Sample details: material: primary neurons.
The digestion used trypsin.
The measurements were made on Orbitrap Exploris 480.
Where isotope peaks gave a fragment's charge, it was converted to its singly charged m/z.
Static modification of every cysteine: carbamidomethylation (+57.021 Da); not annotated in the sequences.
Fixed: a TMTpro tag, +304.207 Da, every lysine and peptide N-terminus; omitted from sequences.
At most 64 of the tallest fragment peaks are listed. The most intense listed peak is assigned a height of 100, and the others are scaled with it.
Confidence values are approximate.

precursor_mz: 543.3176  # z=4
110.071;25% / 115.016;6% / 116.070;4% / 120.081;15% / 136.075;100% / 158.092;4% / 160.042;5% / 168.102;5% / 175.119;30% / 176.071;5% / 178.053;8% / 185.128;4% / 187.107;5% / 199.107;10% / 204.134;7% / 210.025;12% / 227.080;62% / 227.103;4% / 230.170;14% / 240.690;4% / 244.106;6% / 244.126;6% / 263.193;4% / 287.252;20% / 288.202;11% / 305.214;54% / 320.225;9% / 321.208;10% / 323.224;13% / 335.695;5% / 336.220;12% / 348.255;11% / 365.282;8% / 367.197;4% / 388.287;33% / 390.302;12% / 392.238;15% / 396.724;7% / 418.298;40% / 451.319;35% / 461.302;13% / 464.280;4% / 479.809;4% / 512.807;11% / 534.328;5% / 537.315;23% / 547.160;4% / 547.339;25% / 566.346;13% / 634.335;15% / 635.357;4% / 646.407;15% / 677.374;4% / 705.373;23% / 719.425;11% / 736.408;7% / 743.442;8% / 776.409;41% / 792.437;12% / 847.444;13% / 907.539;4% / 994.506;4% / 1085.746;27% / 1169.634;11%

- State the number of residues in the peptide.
  The peptide has 11 residues.

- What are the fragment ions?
  451.319: y1
566.346: y2
792.437: y4
396.724: y4 2+
418.298: b1
547.339: b2
847.444: b5
677.374: y3-H2O
390.302: a1
305.214: whole tag

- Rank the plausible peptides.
  IEQDGVKPEDK
How sure: 0.99
Lower-ranked matches: -

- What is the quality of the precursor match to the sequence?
  Computed m/z 543.3188, giving -2.3 ppm error.

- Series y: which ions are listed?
  y1, y2 and y4.

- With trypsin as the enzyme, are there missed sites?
  No missed cleavages.

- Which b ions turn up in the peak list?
  b1, b2 and b5.